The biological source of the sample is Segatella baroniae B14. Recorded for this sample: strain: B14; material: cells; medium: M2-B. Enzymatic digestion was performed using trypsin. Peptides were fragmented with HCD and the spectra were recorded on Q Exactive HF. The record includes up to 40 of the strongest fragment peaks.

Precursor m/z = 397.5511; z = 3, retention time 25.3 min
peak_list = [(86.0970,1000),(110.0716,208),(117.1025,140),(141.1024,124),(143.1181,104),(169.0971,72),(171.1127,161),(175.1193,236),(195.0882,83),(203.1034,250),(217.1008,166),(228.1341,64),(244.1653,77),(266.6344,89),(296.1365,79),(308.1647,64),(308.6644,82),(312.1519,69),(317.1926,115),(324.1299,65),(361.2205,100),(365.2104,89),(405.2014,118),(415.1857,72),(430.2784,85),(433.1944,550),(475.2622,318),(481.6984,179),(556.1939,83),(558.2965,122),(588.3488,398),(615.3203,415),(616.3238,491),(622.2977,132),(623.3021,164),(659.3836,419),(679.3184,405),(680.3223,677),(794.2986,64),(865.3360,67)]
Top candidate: HGTHVAGTIAAR
Confidence: firm
PTMs: none
Molecular formula: C50H83N19O15
Precursor error: -0.1 ppm
Bond coverage: 8 of 11
Protein match: Subtilase family protein (PBR_1378, D8DSX6)
Protein's organism: Segatella baroniae
Residues the ladder does not order: H1-G2, G7-T8
Peak identities: 86.0970 = imm. L/I, 433.1944 = b4, 659.3836 = y7, 588.3488 = y6, 175.1193 = y1, 110.0716 = imm. H, 217.1008 = b4++, 405.2014 = a4, 317.1926 = y3, 266.6344 = b5++, 430.2784 = y4, 195.0882 = b2, 296.1365 = b3, 415.1857 = b4-H2O, 228.1341 = internal VAG
Likely interfering peptide: LGM(+15.99)NSVR (2+), giving 171.1127 = b2, 361.2205 = y3, 475.2622 = y4, 622.2977 = y5, 679.3184 = y6